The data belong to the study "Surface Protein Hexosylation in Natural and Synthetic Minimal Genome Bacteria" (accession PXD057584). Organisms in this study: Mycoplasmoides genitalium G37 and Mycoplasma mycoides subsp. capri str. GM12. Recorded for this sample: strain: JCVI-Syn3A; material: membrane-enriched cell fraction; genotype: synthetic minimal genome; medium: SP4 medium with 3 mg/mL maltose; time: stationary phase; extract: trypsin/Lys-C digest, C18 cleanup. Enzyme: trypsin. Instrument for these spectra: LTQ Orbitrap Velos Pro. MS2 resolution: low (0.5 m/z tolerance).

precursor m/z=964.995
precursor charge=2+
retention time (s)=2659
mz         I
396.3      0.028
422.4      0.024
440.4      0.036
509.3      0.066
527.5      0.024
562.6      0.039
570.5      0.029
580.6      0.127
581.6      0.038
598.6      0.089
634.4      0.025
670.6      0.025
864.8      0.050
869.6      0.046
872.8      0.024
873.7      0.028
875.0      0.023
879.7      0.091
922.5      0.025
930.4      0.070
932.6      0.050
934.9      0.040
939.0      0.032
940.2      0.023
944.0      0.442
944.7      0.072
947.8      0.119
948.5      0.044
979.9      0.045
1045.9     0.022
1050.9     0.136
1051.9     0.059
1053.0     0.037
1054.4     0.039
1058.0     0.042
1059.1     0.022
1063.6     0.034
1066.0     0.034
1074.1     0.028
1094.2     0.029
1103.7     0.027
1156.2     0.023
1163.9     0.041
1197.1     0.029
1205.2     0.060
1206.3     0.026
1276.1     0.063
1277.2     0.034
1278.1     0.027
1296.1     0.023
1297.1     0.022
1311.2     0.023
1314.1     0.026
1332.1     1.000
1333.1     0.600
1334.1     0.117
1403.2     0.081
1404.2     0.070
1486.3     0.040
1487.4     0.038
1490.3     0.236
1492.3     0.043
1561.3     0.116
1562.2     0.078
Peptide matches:
1. SPAIASAPAIADMVC[Carbamidomethyl]DLVK	99%
Formula: C83H141N21O27S2; Order taken from the database: S1-A7, P8-A9, C15-K19
Marked peaks: b7-H2O (580.6), b7-H2O iso1 (581.6), b7 (598.6), y7 (864.8), b10 (879.7), y8 (979.9), y9 (1050.9), y9 iso1 (1051.9), b12 (1066.0), y10 (1163.9), b13 (1197.1), b14 (1296.1), b14 iso1 (1297.1), y12-H2O (1314.1), y12 (1332.1), y12 iso1 (1333.1)